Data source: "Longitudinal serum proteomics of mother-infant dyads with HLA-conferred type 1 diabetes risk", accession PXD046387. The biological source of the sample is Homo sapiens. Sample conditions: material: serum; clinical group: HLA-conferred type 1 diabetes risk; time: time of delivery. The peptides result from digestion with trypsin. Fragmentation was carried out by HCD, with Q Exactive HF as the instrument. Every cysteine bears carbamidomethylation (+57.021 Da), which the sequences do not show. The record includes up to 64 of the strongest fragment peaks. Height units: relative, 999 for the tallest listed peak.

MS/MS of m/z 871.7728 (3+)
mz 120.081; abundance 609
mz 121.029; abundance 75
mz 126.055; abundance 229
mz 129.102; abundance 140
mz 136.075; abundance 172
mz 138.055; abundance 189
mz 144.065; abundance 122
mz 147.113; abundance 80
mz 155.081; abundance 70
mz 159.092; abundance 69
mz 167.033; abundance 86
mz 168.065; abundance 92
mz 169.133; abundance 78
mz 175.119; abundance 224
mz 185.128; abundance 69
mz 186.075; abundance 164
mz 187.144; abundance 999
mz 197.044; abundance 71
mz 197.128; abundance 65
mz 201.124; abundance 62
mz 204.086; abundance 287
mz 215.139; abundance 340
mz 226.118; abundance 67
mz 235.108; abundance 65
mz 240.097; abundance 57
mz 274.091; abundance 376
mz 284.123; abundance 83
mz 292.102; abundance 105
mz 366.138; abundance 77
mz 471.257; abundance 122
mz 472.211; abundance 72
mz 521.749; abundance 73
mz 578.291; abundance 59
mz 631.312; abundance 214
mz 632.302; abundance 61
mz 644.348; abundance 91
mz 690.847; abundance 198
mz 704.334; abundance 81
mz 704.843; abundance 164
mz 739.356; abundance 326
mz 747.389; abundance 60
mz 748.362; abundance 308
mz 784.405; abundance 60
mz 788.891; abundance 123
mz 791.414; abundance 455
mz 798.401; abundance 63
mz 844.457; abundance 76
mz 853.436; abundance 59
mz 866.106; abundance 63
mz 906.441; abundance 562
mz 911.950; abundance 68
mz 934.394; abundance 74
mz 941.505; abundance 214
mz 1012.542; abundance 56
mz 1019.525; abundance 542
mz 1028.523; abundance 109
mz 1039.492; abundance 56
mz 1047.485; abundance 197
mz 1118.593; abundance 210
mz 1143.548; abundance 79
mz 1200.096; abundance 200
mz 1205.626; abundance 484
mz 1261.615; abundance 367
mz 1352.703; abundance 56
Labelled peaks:
imm(F): 120.081
y1: 175.119
a2: 187.144
b2-H2O: 197.128
b2: 215.139
internal FS: 235.108
b11 2+: 631.312
y5: 644.348
b12 2+: 704.843
b13-H2O 2+: 739.356
b13 2+: 748.362
b14-H2O 2+: 788.891
y6: 791.414
y7: 906.441
b16 2+: 911.950
y8: 1019.525
y17 2+: 1028.523
y9: 1118.593
y19 2+: 1143.548
y20 2+: 1200.096
y10: 1205.626
b11: 1261.615
y11: 1352.703
Peptide: TILDDLRAED(-h2o)HFSVIDFNQNIR
Confidence in the match: possible, 55%
Could also be: TILDDLRAE(-h2o)DHFSVIDFNQNIR (unlikely, 20%)
These differ only in where the modification sits.
Measured neutral mass: 2612.297 Da